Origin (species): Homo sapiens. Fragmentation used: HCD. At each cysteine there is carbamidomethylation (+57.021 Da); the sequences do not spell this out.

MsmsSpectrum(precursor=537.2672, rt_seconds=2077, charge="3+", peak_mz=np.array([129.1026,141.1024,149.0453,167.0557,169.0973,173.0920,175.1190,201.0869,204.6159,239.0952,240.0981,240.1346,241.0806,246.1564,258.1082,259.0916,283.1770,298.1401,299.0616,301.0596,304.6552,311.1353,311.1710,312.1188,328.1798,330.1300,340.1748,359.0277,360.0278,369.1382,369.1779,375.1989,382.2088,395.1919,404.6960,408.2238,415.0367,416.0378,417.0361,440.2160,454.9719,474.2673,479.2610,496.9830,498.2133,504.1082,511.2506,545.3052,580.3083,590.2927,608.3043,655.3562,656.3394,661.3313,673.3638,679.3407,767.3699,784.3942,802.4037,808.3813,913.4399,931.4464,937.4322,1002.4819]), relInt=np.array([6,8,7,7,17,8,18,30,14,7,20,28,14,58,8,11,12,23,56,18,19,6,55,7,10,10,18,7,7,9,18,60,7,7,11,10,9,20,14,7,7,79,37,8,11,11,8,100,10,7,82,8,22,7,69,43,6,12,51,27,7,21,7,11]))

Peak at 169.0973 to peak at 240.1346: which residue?
A difference of 71.0373 is observed; it matches alanine (A), residue mass 71.0371.

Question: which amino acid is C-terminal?
The residue is arginine (R).

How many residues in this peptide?
A total of 16 residues.

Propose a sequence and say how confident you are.
PAAAPAEAEEQAVEAR
Match probability: 99%

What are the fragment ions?
a2 = 141.10, b2 = 169.10, internal AE-CO = 173.09, y1 = 175.12, internal AE = 201.09, internal EQ-H2O = 240.10, b3 = 240.13, internal EE-H2O = 241.08, y2 = 246.16, internal EQ = 258.11, internal EE = 259.09, a4 = 283.18, internal PAE = 298.14, b4 = 311.17, internal EAE-H2O = 312.12, y6-H2O²⁺ = 328.18, internal EAE = 330.13, internal APAE = 369.18, y3 = 375.20, b5 = 408.22, y4 = 474.27, b6 = 479.26, y5 = 545.31, a7 = 580.31, b7-H2O = 590.29, b7 = 608.30, y6-H2O = 655.36, y6-NH3 = 656.34, b8-H2O = 661.33, y6 = 673.36, b8 = 679.34, y7-H2O = 784.39, y7 = 802.40, b9 = 808.38, y8-H2O = 913.44, y8 = 931.45, b10 = 937.43, y9 = 1002.48

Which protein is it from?
Matrix-remodeling-associated protein 7 (MXRA7, P84157), residues 98 to 113.